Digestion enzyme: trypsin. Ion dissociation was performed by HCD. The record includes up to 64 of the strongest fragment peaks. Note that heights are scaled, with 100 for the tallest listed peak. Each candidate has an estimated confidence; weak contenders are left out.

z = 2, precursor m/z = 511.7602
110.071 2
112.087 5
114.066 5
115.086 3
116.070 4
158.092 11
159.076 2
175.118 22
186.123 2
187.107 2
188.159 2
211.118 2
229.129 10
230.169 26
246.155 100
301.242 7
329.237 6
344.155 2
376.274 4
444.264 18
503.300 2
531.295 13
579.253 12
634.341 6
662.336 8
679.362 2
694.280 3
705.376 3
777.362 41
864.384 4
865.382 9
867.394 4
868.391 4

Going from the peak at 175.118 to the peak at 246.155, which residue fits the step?
A difference of 71.037 is observed; it matches alanine (A), residue mass 71.037.

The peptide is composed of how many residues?
The peptide has 7 residues.

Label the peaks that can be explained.
112.087 is immonium R-NH3, 158.092 is y1-NH3, 175.118 is y1, 229.129 is y2-NH3, 230.169 is intact tag, 246.155 is y2, 301.242 is a1, 329.237 is b1, 344.155 is y3-NH3, 444.264 is b2, 503.300 is a3, 531.295 is b3, 579.253 is y5, 634.341 is a4, 662.336 is b4, 694.280 is y6, 777.362 is b5

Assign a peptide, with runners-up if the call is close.
[TMT6plex]-VDSMDAR
Certainty: 0.99
Close rivals: nothing close

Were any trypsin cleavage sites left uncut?
Missed sites: 0.